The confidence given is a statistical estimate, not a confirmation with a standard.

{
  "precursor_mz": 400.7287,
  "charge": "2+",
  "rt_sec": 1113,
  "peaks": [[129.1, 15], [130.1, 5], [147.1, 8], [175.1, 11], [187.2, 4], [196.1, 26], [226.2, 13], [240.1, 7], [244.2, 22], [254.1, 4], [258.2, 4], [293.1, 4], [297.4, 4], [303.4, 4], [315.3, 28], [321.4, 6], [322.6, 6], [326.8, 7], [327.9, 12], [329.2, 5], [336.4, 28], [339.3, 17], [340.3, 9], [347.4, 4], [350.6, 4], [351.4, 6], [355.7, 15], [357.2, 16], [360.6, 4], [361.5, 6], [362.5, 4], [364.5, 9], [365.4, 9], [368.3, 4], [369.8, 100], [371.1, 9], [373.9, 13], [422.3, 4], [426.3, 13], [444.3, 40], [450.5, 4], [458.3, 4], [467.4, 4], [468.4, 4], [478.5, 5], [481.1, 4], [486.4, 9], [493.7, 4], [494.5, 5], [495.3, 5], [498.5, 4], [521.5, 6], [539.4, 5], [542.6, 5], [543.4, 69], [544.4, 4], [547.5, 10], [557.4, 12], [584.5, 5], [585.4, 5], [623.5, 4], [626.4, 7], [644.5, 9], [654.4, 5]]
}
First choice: (fo)-TKVEAPK [more likely than not]; else T(fo)KVEAPK [less likely]
Protein's organism: Rattus norvegicus
Marked peaks for the first candidate: 129.1 y(1)-H2O, 147.1 y(1), 226.2 y(2)-H2O, 240.1 b(2)-H2O, 244.2 y(2), 258.2 b(2), 315.3 y(3), 329.2 a(3), 336.4 y(6)^2, 339.3 b(3)-H2O, 357.2 b(3), 426.3 y(4)-H2O, 444.3 y(4), 458.3 a(4), 486.4 b(4), 539.4 b(5)-H2O, 543.4 y(5), 544.4 y(5) iso1, 557.4 b(5), 626.4 a(6)

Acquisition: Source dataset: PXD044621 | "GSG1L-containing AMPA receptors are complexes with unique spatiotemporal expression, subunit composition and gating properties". The biological material was derived from Rattus norvegicus. Experimental condition: material: brain membranes; extract: affinity purified protein complexes, in-gel tryptic digest. The enzyme used for digestion was trypsin. Run on LTQ Orbitrap Elite. MS2 resolution: low (0.5 m/z tolerance).